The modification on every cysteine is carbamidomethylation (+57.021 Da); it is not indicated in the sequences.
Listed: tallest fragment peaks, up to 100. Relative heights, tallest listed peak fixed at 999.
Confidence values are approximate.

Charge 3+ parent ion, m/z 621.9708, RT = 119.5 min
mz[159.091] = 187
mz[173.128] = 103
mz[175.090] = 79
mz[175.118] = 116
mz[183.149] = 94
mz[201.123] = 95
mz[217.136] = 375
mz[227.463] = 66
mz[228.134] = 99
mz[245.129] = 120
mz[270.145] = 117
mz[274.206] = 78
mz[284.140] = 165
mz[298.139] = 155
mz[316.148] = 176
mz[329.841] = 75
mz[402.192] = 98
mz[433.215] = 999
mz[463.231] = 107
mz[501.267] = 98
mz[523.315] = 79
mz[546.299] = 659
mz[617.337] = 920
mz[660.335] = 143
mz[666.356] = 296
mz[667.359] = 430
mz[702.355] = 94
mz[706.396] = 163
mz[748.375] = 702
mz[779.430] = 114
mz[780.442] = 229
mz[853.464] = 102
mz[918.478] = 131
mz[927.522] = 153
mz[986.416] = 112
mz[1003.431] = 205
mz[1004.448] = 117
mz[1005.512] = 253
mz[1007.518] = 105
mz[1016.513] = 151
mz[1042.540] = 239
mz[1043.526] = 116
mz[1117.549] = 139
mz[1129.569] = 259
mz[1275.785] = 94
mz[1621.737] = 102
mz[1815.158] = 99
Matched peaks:
  175.118 y1 +R
  433.215 y4 +GNS
  546.299 y5 +L
  617.337 y6 +A
  748.375 y7 +M
  918.478 y9 +GL
  1005.512 y10 +S
  402.192 b4
  1003.431 b10
  270.145 b3-H2O
  986.416 b10-NH3
  173.128 SL-CO internal
  201.123 SL internal
  217.136 LM-CO internal
  228.134 LN internal
  245.129 LM internal
  284.140 PW internal
  159.091 W immonium
Sequence: SSLNSSPWSGLMALGNSR
Match confidence: almost certain
PTMs: none
Error: -2.1 ppm
Matched intensity: 57%
Taxon: Homo sapiens

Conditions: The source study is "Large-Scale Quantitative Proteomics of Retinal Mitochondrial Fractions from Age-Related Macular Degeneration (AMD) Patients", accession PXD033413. Organism(s): Homo sapiens. Digestion: trypsin. Instrument: Orbitrap Fusion Lumos.